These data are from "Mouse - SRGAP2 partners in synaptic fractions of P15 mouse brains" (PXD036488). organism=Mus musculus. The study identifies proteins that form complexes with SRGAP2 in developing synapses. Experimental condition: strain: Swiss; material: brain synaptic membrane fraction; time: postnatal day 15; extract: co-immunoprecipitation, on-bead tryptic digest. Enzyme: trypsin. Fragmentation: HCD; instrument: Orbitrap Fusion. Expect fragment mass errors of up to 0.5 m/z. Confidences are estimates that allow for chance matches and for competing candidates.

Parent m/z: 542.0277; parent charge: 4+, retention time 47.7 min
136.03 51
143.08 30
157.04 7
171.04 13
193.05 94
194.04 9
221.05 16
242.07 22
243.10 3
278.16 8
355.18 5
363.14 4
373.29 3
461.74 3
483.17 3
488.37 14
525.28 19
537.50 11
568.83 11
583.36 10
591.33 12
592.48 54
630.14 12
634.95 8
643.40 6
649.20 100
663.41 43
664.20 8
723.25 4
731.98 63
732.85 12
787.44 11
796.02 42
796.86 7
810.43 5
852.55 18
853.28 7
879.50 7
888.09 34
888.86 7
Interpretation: GYGIALQHGSPYRDLFSQR [0.99]
Precursor mass error: +0.1 ppm; Intensity explained: 76%; Backbone bonds with an ion: 10 of 18; Protein match: Glutamate receptor ionotropic, delta-1 (Grid1, Q61627); Neutral mass: 2164.082 Da; Residues the ladder does not order: G1-Y2, P11-L15, F16-R19
Matched peaks: 649.20 (y17^3); 193.05 (a2); 731.98 (y12^2); 592.48 (y15^3); 136.03 (imm(Y)); 663.41 (y11^2); 796.02 (y13^2); 888.09 (y15^2); 852.55 (y14^2); 221.05 (b2); 488.37 (y12^3); 591.33 (y9^2); 630.14 (y16^3); 568.83 (y14^3); 537.50 (y4); 278.16 (b3); 634.95 (y10^2); 157.04 (y1-H2O); 363.14 (a4)